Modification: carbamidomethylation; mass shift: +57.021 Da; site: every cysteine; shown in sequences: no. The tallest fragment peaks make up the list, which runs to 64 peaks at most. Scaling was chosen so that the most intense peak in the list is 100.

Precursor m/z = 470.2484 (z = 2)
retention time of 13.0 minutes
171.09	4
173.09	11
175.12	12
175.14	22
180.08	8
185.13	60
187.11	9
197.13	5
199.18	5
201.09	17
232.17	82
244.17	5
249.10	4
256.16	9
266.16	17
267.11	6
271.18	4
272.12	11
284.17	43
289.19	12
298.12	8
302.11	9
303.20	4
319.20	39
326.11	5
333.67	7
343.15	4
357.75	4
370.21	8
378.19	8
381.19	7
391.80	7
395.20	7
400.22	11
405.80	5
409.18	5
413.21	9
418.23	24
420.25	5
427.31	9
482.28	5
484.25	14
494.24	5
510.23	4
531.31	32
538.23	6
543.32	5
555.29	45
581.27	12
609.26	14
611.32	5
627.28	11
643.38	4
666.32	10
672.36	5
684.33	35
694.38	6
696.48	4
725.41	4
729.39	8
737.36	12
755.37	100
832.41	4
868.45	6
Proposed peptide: ALAEAAEHK
Conf.: 99%
Elemental formula: C40H66N12O14 | Precursor error: +0.1 ppm | Share of listed intensity explained: 49% | Bond coverage: 7 of 8 | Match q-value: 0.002 | Peptide ends: one end was not made by the enzyme | Order not shown by the fragments: H8-K9
Fragment matches:
171.09	4 (?)
173.09	11 (int AE-CO)
175.12	12 (?)
175.14	22 (?)
180.08	8 (?)
185.13	60 (b2)
187.11	9 (?)
197.13	5 (?)
199.18	5 (?)
201.09	17 (int AE)
232.17	82 (?)
244.17	5 (?)
249.10	4 (int EH-H2O)
256.16	9 (b3)
266.16	17 (y2-H2O)
267.11	6 (int EH)
271.18	4 (?)
272.12	11 (int AEA)
284.17	43 (y2)
289.19	12 (?)
298.12	8 (?)
302.11	9 (?)
303.20	4 (?)
319.20	39 (?)
326.11	5 (?)
333.67	7 (y6-H2O++)
343.15	4 (?)
357.75	4 (?)
370.21	8 (?)
378.19	8 (y7++)
381.19	7 (?)
391.80	7 (?)
395.20	7 (y3-H2O)
400.22	11 (?)
405.80	5 (?)
409.18	5 (int AAEH)
413.21	9 (y3)
418.23	24 (?)
420.25	5 (?)
427.31	9 (?)
482.28	5 (?)
484.25	14 (y4)
494.24	5 (?)
510.23	4 (?)
531.31	32 (?)
538.23	6 (?)
543.32	5 (?)
555.29	45 (y5)
581.27	12 (?)
609.26	14 (?)
611.32	5 (?)
627.28	11 (?)
643.38	4 (?)
666.32	10 (y6-H2O)
672.36	5 (?)
684.33	35 (y6)
694.38	6 (?)
696.48	4 (?)
725.41	4 (?)
729.39	8 (?)
737.36	12 (y7-H2O)
755.37	100 (y7)
832.41	4 (?)
868.45	6 (y8)

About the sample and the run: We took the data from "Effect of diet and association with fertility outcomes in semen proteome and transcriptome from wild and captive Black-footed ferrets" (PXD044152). The specimen is from Mustela nigripes. enzyme=trypsin.